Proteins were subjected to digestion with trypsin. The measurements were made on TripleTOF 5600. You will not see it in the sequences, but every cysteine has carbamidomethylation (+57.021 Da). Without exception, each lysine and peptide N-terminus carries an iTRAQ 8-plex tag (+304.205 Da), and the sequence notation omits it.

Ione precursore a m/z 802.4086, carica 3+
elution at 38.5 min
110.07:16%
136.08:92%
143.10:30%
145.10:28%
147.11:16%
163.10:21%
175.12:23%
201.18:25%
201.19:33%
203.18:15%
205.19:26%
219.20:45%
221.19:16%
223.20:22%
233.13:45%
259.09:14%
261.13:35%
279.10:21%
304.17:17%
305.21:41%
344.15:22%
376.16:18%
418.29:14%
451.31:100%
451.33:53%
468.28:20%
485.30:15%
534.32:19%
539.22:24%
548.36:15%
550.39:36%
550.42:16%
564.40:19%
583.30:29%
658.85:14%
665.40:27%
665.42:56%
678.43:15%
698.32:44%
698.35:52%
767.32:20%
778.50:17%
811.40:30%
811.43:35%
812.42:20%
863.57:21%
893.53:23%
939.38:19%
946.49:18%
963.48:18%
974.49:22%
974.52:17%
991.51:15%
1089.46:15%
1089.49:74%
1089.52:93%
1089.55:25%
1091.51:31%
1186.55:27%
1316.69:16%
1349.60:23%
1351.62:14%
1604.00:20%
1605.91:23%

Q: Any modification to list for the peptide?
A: No, there is none to report.

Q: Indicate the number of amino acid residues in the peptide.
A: 14 residues in total.

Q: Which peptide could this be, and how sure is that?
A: YDDLYDPYYDLDVK
Match probability: 99%

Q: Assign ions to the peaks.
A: y1 at 451.31; y2 at 550.39; y3 at 665.42; y4 at 778.50; y5 at 893.53; y8 at 1316.69; y8^2+ at 658.85; b1 at 468.28; b2 at 583.30; b3 at 698.32; b4 at 811.40; b5 at 974.49; b6 at 1089.52; b7 at 1186.55; b8 at 1349.60; int(PYYDLD) at 767.32; imm(Y) at 136.08